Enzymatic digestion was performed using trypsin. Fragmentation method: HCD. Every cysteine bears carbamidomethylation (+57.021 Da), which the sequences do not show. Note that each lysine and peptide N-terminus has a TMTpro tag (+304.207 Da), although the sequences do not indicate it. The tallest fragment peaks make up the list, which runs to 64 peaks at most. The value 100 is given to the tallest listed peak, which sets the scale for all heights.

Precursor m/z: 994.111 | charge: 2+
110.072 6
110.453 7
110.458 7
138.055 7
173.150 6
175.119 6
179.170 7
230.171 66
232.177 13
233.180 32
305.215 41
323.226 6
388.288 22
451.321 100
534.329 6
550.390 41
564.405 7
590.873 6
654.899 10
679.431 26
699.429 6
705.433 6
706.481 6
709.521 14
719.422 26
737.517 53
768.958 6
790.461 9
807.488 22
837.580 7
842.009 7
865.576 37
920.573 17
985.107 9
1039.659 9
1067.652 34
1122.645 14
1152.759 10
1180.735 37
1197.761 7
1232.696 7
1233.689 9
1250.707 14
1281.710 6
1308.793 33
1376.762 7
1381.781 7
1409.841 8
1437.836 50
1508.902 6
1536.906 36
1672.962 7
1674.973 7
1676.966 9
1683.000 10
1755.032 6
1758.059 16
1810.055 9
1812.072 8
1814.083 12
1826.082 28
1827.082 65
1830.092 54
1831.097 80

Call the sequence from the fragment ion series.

Precursor (2+) at m/z 994.111: neutral mass 1986.207 Da.

Beginning at water plus a proton (19.018), read the y ions from the C-terminus:
y1 451.321: +432.303 = K(+304.21)
y2 550.390: +99.069 = V
y3 679.431: +129.041 = E
y4 807.488: +128.057 = Q
y5 920.573: +113.085 = L/I
y? 1122.645: +202.072 = tentatively A + M, or D + S, order unknown
y? 1250.707: +128.062 = Q
Whole peptide (MH+) minus the last y ion: 736.51 = K(+304.21) with the terminal +304.21

b series, reading in from the N-terminus, initial value a proton (1.007):
b1 737.517: +736.510 = K(+304.21) with the terminal +304.21
b2 865.576: +128.059 = Q
b? 1067.652: +202.076 = tentatively A + M, or D + S, or T + T, order unknown
b? 1180.735: +113.083 = L/I
b? 1308.793: +128.058 = Q
b? 1437.836: +129.043 = E
b? 1536.906: +99.070 = V
From: last b ion; to: whole peptide (MH+ - H2O); difference: 432.30 = K(+304.21)

That gives KQ(202.076 Da)LQEVK; these steps do not settle the rest. Leu and Ile weigh the same, so both are written L.

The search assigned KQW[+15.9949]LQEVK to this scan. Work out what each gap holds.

202.076: W[+15.9949], 202.074 by calculation
Peptide mass: 1986.208 Da (calculated).

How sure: 0.90
Marked peaks: y1 451.321 | y2 550.390 | y3 679.431 | y4 807.488 | y5 920.573 | y6 1122.645 | y7 1250.707 | b1 737.517 | b2 865.576 | b3 1067.652 | b4 1180.735 | b4++ 590.873 | b5 1308.793 | b5++ 654.899 | b6 1437.836 | b6++ 719.422 | b7 1536.906 | b7++ 768.958 | y4-NH3 790.461 | y7-H2O 1232.696 | y7-NH3 1233.689 | a1 709.521 | a2 837.580 | a3 1039.659 | a6 1409.841 | a7 1508.902 | precursor-H2O++ 985.107 | tag ion 305.215